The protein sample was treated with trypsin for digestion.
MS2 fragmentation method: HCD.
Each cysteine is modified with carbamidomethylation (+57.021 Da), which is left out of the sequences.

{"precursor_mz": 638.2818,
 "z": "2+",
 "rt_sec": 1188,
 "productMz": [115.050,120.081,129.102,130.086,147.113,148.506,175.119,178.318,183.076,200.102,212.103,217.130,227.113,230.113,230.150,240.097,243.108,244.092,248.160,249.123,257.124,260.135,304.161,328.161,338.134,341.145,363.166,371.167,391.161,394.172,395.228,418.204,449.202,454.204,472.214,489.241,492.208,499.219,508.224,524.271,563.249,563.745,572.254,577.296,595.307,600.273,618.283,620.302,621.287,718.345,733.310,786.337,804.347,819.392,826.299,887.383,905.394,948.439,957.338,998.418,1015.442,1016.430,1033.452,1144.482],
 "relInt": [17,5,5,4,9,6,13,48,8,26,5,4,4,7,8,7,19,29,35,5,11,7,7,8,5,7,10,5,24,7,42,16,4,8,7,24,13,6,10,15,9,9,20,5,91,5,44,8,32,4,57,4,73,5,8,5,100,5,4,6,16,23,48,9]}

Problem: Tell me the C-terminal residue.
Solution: Arginine, R.

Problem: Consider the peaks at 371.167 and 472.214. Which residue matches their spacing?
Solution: Peak-to-peak difference 101.047; matches threonine (T), residue mass 101.048.

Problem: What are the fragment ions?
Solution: y8 = 905.394, y7 = 804.347, y6 = 733.310, y9 = 1033.452, y5 = 618.283, int. NE = 244.092, y4 = 489.241, y9-NH3 = 1016.430, y10-H2O++ = 572.254, b2 = 243.108, b1 = 115.050, y9-H2O = 1015.442, y3 = 418.204, y1 = 175.119, int. QQ = 257.124, y9-H2O++ = 508.224, y10-NH3 = 1144.482, b4-H2O = 454.204, int. QT = 230.113, y2 = 304.161, b4 = 472.214, y8-H2O = 887.383, int. QT-H2O = 212.103, y5-H2O = 600.273, b3 = 371.167, y7-H2O = 786.337

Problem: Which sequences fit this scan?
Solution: (carb)-AQQTADEANER (strong, 90%)

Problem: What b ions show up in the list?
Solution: b1, b2, b3 and b4.